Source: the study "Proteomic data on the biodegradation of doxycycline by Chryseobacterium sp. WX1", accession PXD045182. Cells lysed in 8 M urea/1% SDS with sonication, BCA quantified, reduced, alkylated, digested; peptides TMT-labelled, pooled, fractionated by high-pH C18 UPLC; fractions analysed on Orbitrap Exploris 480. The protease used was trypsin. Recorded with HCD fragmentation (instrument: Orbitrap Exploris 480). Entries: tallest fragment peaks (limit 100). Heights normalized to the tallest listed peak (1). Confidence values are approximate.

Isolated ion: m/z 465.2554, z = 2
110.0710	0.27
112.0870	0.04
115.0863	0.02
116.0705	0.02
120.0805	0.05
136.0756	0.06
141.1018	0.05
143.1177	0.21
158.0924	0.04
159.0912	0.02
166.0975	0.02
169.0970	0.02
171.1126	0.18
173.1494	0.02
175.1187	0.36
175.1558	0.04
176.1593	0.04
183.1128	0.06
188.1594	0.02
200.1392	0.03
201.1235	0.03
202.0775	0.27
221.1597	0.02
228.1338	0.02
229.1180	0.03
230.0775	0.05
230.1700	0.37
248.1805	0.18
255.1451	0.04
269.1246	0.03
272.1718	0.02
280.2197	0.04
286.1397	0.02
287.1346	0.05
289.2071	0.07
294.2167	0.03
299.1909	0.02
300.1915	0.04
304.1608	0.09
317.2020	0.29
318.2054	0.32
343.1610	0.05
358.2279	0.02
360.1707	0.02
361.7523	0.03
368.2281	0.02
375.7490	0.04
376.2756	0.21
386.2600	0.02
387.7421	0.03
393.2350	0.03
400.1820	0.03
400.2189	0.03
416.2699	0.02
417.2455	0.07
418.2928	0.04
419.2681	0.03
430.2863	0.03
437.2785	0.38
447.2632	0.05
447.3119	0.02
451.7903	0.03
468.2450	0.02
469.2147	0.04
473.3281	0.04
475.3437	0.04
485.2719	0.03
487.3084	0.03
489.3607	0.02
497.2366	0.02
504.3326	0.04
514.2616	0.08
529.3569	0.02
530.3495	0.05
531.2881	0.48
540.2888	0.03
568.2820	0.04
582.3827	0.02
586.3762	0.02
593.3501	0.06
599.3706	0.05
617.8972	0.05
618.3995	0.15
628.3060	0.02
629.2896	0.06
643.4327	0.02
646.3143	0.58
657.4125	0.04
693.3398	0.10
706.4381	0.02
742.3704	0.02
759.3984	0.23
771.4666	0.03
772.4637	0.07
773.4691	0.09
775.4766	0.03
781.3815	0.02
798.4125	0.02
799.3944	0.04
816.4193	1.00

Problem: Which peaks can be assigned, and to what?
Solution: y1+ = 175.1187; y2+ = 304.1608; y3+ = 417.2455; y4+ = 531.2881; y5+ = 646.3143; y6+ = 759.3984; y7+ = 816.4193; b2+ = 171.1126; y1-NH3+ = 158.0924; y2-NH3+ = 287.1346; y3-NH3+ = 400.2189; y4-NH3+ = 514.2616; y5-H2O+ = 628.3060; y5-NH3+ = 629.2896; y6-NH3+ = 742.3704; y7-H2O+ = 798.4125; y7-NH3+ = 799.3944; a2+ = 143.1177; internal-NI-CO = 200.1392; internal-LD-CO = 201.1235; internal-NI = 228.1338; internal-LD = 229.1180; internal-DN = 230.0775; internal-GLD = 286.1397; internal-LDN = 343.1610; internal-GLDN = 400.1820; imm. R-NH3 = 112.0870

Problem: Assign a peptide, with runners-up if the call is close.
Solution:
  LGLDNIER [99%]